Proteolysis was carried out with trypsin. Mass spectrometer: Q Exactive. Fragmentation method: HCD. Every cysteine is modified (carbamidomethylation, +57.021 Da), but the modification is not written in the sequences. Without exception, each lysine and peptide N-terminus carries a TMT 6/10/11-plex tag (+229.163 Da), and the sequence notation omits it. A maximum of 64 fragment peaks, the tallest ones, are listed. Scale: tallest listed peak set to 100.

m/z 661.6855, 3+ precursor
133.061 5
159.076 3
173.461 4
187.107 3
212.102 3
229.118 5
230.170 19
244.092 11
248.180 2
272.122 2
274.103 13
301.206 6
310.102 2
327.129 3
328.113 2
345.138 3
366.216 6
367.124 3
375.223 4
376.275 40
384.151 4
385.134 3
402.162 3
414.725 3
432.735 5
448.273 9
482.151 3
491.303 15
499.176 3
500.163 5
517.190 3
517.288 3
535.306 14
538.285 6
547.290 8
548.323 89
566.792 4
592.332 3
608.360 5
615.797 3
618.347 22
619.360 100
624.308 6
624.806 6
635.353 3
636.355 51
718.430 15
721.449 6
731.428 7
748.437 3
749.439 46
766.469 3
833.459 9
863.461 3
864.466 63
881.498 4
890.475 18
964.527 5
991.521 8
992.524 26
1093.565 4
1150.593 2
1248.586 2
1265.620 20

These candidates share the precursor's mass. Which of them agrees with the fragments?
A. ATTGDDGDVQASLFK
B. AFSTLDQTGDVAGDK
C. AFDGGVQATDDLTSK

B
Counting the matched b and y ions gives 2 for A, 18 for B and 3 for C.

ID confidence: 0.99
Explained peaks: y4+ 619.360, y3+ 548.323, b6+ 864.466, b4+ 636.355, b5+ 749.439, y1+ 376.275, b7+ 992.524, b4-H2O+ 618.347, b10+ 1265.620, intact tag 230.170, y7+ 890.475, y2+ 491.303, y5+ 718.430, b3+ 535.306, int. TGD 274.103, int. DQ 244.092, y6+ 833.459, b2+ 448.273, y8+ 991.521, b5-H2O+ 731.428, b1+ 301.206, int. LD 229.118, a4+ 608.360, a7+ 964.527, b8+ 1093.565, int. TG 159.076, int. DQTG 402.162, int. DQT 345.138, int. DQT-H2O 327.129, int. GDV 272.122, b10-NH3+ 1248.586, b9+ 1150.593